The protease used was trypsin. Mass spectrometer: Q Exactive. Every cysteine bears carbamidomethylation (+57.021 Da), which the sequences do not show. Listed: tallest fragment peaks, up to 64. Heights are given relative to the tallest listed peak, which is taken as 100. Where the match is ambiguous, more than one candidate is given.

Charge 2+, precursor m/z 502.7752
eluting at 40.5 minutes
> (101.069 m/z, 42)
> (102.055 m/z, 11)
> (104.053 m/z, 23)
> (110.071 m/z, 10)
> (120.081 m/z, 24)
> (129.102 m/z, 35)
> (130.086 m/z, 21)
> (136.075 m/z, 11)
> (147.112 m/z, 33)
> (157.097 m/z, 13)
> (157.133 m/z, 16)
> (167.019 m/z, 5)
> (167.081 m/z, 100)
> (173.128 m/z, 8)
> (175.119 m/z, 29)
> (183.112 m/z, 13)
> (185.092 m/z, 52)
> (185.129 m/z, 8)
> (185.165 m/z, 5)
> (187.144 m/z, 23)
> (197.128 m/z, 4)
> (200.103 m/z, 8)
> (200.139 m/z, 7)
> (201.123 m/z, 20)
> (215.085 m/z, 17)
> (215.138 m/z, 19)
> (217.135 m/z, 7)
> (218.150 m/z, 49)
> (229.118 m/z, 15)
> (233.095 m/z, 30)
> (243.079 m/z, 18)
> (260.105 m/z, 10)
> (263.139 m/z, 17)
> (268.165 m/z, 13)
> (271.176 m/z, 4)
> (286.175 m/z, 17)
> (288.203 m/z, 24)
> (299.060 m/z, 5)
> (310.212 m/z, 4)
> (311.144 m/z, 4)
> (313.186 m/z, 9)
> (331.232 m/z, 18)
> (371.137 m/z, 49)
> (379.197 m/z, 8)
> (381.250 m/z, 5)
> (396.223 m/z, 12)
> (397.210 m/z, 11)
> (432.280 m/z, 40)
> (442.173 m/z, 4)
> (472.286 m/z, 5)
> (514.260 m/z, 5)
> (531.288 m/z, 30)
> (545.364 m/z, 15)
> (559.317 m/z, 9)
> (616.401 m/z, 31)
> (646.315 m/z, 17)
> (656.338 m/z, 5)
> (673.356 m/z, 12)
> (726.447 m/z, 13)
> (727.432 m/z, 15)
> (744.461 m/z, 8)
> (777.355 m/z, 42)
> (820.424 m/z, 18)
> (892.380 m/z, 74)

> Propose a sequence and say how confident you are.
EMQAITIAK (prob. 0.99)

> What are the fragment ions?
imm(Q) = 101.069; a1 = 102.055; imm(M) = 104.053; y1-H2O = 129.102; y1-NH3 = 130.086; y1 = 147.112; y2-H2O = 200.139; y2-NH3 = 201.123; y2 = 218.150; a2 = 233.095; b2-H2O = 243.079; internal AIT-H2O = 268.165; internal AIT = 286.175; internal QAI = 313.186; y3 = 331.232; b3-H2O = 371.137; y4 = 432.280; b4-H2O = 442.173; y5 = 545.364; y6 = 616.401; y7-H2O = 726.447; y7-NH3 = 727.432; y7 = 744.461
Likely interfering peptide: IDMDNELR, charge 2, m/z 503.24; its peaks: y1 = 175.119; b2 = 229.118; y2 = 288.203; y4 = 531.288; y5 = 646.315; y6 = 777.355; y7 = 892.380